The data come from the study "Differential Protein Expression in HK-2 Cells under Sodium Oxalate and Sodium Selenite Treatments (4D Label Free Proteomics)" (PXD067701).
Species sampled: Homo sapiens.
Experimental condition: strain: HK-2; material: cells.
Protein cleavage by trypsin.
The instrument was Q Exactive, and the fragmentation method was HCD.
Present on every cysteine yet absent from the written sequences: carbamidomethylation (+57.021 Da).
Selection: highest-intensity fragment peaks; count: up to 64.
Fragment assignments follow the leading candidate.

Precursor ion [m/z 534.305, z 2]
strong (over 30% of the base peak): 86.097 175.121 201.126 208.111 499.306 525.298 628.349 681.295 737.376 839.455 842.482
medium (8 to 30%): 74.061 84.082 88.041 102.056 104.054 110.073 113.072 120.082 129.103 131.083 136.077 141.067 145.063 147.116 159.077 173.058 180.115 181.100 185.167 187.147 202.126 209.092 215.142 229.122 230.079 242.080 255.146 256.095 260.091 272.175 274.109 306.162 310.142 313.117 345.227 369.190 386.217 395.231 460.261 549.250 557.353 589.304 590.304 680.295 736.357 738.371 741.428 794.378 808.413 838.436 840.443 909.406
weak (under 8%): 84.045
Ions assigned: 175.121: y1; 272.175: y2; 386.217: y3; 499.306: y4; 628.349: y5; 741.428: y6; 842.482: y7; 255.146: y2-NH3; 369.190: y3-NH3; 306.162: y5-NH3²⁺; 208.111: b2-H2O; 209.092: b2-NH3; 310.142: b3-NH3; 525.298: prec-H2O²⁺; 74.061: Imm-T; 84.045: Imm-E-H2O; 86.097: Imm-L/I; 102.056: Imm-E
Plausible peptides:
1. QPTLEINPR (0.99)
Mods: none
Calculated mass: 1066.5771 Da
Matched intensity: 37%
Cleavages seen: 7 of 8
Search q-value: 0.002
Species: Homo sapiens
Termini: one end was not made by the enzyme